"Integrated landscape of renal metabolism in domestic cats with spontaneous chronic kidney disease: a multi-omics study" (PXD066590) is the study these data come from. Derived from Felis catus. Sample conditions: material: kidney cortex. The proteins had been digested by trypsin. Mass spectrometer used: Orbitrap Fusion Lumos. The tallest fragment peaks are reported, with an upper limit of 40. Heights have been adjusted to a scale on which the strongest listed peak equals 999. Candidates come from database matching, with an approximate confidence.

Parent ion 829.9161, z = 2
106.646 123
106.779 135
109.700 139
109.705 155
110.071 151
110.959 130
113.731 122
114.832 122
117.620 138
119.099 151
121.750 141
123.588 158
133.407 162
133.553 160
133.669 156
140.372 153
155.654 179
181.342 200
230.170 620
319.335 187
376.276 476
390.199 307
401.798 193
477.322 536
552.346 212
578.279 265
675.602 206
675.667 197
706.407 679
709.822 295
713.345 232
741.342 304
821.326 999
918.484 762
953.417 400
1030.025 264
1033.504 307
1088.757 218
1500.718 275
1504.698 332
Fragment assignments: 376.276 [y(1)]; 706.407 [y(4)]; 918.484 [y(6)]; 390.199 [b(1)]; 578.279 [b(3)]; 741.342 [b(4)]; 953.417 [b(6)]; 713.345 [a(4)]; 230.170 [tag ion]
Possible identities:
* [TMT6plex]-C[Carbamidomethyl]TSYPDGSWK[TMT6plex]: confident, 99%
Mods: a TMT 6/10/11-plex tag on the N-terminus, carbamidomethylation on C1 and a TMT 6/10/11-plex tag on K10
Error: +0.0 ppm
Matched intensity: 37%
Neutral mass: 1657.818 Da